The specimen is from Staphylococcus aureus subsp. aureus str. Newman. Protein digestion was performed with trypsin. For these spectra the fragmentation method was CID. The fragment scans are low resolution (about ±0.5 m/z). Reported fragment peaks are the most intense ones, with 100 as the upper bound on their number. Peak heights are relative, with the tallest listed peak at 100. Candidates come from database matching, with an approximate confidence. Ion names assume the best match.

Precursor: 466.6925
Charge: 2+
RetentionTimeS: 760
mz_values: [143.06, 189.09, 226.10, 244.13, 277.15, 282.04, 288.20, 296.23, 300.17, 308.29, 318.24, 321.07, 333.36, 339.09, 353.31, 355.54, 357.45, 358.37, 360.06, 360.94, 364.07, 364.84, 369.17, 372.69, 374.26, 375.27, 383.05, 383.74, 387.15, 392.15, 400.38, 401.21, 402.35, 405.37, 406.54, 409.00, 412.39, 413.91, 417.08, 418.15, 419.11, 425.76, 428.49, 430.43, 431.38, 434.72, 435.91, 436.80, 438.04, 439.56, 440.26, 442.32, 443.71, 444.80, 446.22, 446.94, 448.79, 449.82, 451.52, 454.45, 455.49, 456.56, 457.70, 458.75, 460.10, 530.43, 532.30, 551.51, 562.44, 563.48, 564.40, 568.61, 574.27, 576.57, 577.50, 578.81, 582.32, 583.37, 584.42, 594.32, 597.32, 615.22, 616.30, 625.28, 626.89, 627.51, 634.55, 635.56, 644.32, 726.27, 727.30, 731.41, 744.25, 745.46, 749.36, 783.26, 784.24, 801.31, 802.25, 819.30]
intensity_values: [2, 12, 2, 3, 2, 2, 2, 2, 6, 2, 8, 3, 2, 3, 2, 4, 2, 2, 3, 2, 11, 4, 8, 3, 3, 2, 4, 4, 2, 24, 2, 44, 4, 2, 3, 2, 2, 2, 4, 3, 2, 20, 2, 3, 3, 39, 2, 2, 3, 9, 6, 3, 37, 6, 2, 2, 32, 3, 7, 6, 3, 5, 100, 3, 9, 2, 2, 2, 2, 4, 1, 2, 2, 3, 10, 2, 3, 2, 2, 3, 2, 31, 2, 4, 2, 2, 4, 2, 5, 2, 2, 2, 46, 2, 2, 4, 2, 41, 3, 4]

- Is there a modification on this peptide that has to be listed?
  Yes, report oxidation on M5.

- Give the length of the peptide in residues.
  Its length is 8 residues.

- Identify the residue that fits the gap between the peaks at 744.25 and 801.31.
  The match is glycine (G): gap 57.06, residue mass 57.02.

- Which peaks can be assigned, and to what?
  189.09 is y2, 318.24 is y3, 594.32 is y5, 339.09 is b3, 615.22 is b5, 744.25 is b6, 801.31 is b7, 401.21 is b7²⁺, 300.17 is y3-H2O, 321.07 is b3-H2O, 726.27 is b6-H2O, 783.26 is b7-H2O, 392.15 is b7-H2O²⁺, 457.70 is prec-H2O²⁺, 616.30 is b5 isotope, 802.25 is b7 isotope

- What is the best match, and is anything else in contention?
  - SNHEM[+15.9949]EGL (probable)

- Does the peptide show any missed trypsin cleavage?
  None.

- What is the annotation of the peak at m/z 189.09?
  You are looking at y2 at m/z 189.09, which corresponds to the last 2 residues (GL), charge 1+.